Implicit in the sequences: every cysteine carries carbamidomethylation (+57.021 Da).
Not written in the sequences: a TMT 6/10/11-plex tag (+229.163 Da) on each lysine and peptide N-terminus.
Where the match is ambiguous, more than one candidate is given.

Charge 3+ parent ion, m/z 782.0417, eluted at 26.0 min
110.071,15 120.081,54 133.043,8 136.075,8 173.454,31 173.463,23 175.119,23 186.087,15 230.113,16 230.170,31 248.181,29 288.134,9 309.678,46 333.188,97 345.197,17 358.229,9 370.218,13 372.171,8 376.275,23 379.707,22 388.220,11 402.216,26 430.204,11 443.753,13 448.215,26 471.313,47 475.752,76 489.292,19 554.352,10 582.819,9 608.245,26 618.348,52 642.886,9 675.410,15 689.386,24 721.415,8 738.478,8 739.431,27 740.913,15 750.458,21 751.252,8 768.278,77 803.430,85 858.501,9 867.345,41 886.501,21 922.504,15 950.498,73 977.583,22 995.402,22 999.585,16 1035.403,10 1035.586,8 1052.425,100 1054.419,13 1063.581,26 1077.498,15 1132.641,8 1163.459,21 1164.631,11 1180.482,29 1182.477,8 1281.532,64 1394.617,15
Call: GALM[Oxidation]ANFLTQGQVCCN[Deamidated]GTR (prob. 0.99)
Modifications: oxidation on M4 and deamidation on N16
Elemental formula: C93[13C]4H159N28[15N]O32S3
Monoisotopic mass: 2343.0973 Da
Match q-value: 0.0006
From protein: 4-trimethylaminobutyraldehyde dehydrogenase (ALDH9A1, P49189)
Protein's organism: Homo sapiens
Measured neutral mass: 2343.103 Da
Annotation: immonium F 120.081, immonium C(cam) 133.043, y1 175.119, internal AN 186.087, internal TQ 230.113, intact tag 230.170, y3 333.188, b2 358.229, y4-H2O 430.204, y4 448.215, b3 471.313, b4-CH4SO 554.352, y5 608.245, b4 618.348, b5 689.386, b6-CH4SO 739.431, y6-NH3 751.252, y6 768.278, b6 803.430, y7 867.345, b7-CH4SO 886.501, a7 922.504, b7 950.498, y8 995.402, b8-CH4SO 999.585, y9-NH3 1035.403, a8 1035.586, y9 1052.425, b8 1063.581, y10-NH3 1163.459, b9 1164.631, y10 1180.482, y11 1281.532, y12 1394.617

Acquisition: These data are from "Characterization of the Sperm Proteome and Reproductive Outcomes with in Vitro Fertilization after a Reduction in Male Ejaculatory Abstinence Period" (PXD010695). The sample was sourced from Homo sapiens. enzyme=trypsin. Instrument = Orbitrap Fusion; fragmentation = HCD.